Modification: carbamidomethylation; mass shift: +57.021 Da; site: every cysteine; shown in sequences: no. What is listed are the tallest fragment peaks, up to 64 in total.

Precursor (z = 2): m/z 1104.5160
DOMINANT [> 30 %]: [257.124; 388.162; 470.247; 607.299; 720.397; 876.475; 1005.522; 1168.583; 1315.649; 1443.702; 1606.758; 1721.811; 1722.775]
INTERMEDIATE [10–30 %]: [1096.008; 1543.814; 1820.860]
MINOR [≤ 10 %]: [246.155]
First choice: AGQMVDYQFYEGVIHSHAR, near certain, 99%
Modified residues: none; Monoisotopic mass: 2207.0218 Da; Error: -2.0 ppm; Cleavages seen: 13 of 18; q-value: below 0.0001; Source protein: Ribonuclease R (rnr, Q88DE6); Location: 371-389; Protein's organism: Pseudomonas putida; Measured neutral mass: 2207.017 Da; Stretches of unproven order: A1-Q3, G12-V13, S16-H17, A18-R19
Ion assignments: y_11 1315.649; y_14 1721.811; y_5 607.299; b_3 257.124; y_8 876.475; y_10 1168.583; y_6 720.397; b_4 388.162; y_13 1606.758; y_4 470.247; y_12 1443.702; y_9 1005.522; precursor-NH3++ 1096.008; y_15 1820.860; y_2 246.155

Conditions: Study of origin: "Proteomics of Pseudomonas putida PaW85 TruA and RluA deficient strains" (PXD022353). The sample under study is from Pseudomonas putida KT2440. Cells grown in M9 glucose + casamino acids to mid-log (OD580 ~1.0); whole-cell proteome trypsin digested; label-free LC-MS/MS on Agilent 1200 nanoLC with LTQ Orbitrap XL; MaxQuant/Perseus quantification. Sample conditions: strain: PaW85 (KT2440 isogenic); material: whole cells; genotype: truA deletion; medium: M9 glucose + casamino acids; time: mid-log phase. The digest was prepared with trypsin. The spectra were recorded on LTQ Orbitrap XL.